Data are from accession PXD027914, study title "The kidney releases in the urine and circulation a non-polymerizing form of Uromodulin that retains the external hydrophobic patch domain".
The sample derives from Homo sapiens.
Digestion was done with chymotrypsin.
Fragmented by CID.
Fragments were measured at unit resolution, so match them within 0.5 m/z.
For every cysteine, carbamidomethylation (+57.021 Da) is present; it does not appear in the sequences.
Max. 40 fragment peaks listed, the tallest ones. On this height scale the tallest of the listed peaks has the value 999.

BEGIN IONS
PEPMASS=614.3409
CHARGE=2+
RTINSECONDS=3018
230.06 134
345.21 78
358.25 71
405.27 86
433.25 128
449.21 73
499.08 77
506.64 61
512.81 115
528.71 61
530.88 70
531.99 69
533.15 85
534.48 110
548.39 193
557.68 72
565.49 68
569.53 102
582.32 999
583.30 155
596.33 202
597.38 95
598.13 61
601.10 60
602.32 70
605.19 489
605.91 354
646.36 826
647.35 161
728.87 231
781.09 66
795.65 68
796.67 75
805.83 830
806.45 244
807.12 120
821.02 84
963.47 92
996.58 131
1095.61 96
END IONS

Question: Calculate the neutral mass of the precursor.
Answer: (m/z − 1.00728) × 2 = 1226.667 Da.

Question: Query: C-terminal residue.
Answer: N, that is, asparagine.

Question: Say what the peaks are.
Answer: b(9)++ = 449.21, b(11)++ = 548.39, y(11)++ = 557.68, y(6)-NH3 = 565.49, y(6) = 582.32, y(6) isotope = 583.30, parent-H2O++ = 605.19, b(6) = 646.36, b(6) isotope = 647.35, b(10) = 996.58, b(11) = 1095.61

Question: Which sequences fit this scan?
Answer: IKEAGFPPGVVN
Probability correct: 0.99
Not ruled out: n/a

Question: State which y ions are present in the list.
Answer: y6 and y11.

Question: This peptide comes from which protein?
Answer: Aldehyde dehydrogenase 1A1 (ALDH1A1, P00352), residues 209 to 220 (other genes whose proteins hold it: 3).

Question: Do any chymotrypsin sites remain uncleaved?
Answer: None were missed.

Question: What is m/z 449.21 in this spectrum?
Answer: m/z 449.21 is identified as b(9)++, representing the first 9 residues (IKEAGFPPG), charge 2+.